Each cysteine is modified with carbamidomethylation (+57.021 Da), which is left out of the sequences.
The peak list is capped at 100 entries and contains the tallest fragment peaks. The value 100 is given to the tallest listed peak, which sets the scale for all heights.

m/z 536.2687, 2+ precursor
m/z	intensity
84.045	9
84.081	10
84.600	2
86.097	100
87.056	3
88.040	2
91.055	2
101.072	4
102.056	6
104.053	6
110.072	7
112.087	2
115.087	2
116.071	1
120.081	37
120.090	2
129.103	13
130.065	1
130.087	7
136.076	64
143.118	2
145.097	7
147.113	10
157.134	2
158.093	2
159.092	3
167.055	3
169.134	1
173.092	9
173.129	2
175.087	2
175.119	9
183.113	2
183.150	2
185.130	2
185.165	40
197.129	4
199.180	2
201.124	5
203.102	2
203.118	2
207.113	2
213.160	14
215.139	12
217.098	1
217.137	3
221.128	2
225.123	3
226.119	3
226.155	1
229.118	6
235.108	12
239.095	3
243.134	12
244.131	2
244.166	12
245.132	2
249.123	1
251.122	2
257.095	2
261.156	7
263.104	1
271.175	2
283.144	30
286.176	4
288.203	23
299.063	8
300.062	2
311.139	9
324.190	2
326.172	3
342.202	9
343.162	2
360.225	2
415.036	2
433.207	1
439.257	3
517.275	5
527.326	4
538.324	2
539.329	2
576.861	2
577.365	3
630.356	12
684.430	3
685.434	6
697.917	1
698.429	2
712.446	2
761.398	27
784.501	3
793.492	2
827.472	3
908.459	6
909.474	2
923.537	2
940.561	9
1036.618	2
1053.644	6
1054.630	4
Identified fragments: 175.119 y1 +R, 288.203 y2 +L, 517.275 y4 +ND, 630.356 y5 +L, 761.398 y6 +M, 908.459 y7 +F, 311.139 b2 +YF, 158.093 y1-NH3, 271.175 y2-NH3, 283.144 a2, 201.124 internal-DL-CO, 217.137 internal-ML-CO, 229.118 internal-DL, 245.132 internal-ML, 343.162 internal-LND, 86.097 imm. L/I, 87.056 imm. N, 88.040 imm. D, 104.053 imm. M, 112.087 imm. R-NH3, 120.081 imm. F, 136.076 imm. Y
Candidates: {"YFMLNDLR": "confident, 99%"}
Molecular formula: C49H74N12O13S | Error: +0.9 ppm | Intensity explained: 50% | Backbone bonds with an ion: 6 of 7 | Order taken from the database: N5-D6

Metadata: Proteins were digested with trypsin. The technique used to fragment the peptides was HCD.